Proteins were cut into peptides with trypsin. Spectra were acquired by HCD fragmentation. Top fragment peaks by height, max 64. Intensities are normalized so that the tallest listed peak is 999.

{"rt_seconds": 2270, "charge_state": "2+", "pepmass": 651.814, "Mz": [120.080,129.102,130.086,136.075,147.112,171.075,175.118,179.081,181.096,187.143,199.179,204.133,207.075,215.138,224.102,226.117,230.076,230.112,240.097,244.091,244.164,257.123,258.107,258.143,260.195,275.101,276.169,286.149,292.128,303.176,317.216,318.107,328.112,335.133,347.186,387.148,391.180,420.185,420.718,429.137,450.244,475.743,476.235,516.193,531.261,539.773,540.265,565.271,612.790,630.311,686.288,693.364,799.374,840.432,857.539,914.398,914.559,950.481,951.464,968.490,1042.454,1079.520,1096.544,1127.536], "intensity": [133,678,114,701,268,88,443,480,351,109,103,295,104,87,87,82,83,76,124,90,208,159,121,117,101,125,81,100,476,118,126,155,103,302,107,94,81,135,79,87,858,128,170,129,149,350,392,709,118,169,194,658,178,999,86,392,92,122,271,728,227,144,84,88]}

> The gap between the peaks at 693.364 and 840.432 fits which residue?
A gap of 147.068 fits phenylalanine (F), residue mass 147.068.

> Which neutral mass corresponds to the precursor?
Taking the proton mass 1.00728 off the m/z and then multiplying by 2 gives 1301.613 Da.

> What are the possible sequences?
(carb)-YQQFKDFQR
Match confidence: almost certain
Close rivals: none found

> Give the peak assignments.
120.080 (imm(F)), 136.075 (imm(Y)), 175.118 (y1), 179.081 (a1), 207.075 (b1), 257.123 (int. QQ), 276.169 (int. FK), 286.149 (y2-17), 303.176 (y2), 318.107 (b2-17), 335.133 (b2), 347.186 (y5^2+), 420.718 (y6^2+), 450.244 (y3), 475.743 (y7-18^2+), 476.235 (y7-17^2+), 539.773 (y8-18^2+), 540.265 (y8-17^2+), 565.271 (y4), 693.364 (y5), 840.432 (y6), 950.481 (y7-18), 951.464 (y7-17), 968.490 (y7), 1079.520 (y8-17), 1096.544 (y8)

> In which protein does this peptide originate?
ATP-dependent RNA helicase DDX39A (DDX39A, O00148), residues 329 to 337 (not unique: other genes encoding it, 1).

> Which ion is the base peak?
The signal at m/z 840.432 corresponds to y6, namely the last 6 residues (FKDFQR), charge 1+.

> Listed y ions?
y1, y2, y3, y4, y5, y6, y7 and y8.

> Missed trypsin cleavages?
1 missed, following K5.